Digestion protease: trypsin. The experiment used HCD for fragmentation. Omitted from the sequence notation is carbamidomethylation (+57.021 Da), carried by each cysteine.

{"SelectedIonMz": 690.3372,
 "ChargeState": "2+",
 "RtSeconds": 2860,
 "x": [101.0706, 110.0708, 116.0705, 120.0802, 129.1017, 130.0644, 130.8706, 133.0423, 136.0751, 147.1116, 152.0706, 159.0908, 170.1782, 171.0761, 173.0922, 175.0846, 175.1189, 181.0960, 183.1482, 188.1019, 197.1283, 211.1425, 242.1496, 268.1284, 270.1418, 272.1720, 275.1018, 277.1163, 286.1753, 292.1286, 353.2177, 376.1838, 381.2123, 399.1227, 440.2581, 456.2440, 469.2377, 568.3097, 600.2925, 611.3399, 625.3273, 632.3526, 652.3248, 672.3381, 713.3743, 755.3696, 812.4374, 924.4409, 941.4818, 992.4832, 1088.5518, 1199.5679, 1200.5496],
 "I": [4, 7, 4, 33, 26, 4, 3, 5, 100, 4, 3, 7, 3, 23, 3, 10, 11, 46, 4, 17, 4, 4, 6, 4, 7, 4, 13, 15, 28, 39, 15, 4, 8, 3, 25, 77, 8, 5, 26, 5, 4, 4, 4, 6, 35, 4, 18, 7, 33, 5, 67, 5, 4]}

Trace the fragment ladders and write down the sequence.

Since the precursor at m/z 690.3372 has charge 2+, its neutral mass is 1378.660 Da.

The y series is read from the C-terminus and starts from water plus a proton (19.018):
y1 175.1189: +156.1011 = R
y2 272.1720: +97.0531 = P
y4 440.2581: +168.0861 = a gap (could be A + P, in either order)
y5 600.2925: +160.0344 = C(+57.02)
y6 713.3743: +113.0818 = L/I
y7 812.4374: +99.0631 = V
y8 941.4818: +129.0444 = E
y9 1088.5518: +147.0700 = F
Subtract the last y ion from the whole peptide (MH+): 291.12 = a gap (could be Q + Y, in either order)

Result: {291.12}FEVLC{168.0861}PR, incomplete where a mass is shown. Each L may be isoleucine.

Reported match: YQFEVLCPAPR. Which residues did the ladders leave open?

YQ accounts for the 291.12 gap (calc. 291.122).
PA accounts for the 168.0861 gap (calc. 168.090).
Peptide mass: 1378.670 Da (calculated).

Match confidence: very likely
Assignments: 175.1189 = y_1; 272.1720 = y_2; 440.2581 = y_4; 600.2925 = y_5; 713.3743 = y_6; 812.4374 = y_7; 941.4818 = y_8; 1088.5518 = y_9; 292.1286 = b_2; 1199.5679 = y_10-NH3; 275.1018 = b_2-NH3; 277.1163 = internal-FE; 376.1838 = internal-FEV; 101.0706 = imm Q; 120.0802 = imm F; 133.0423 = imm C(cam); 136.0751 = imm Y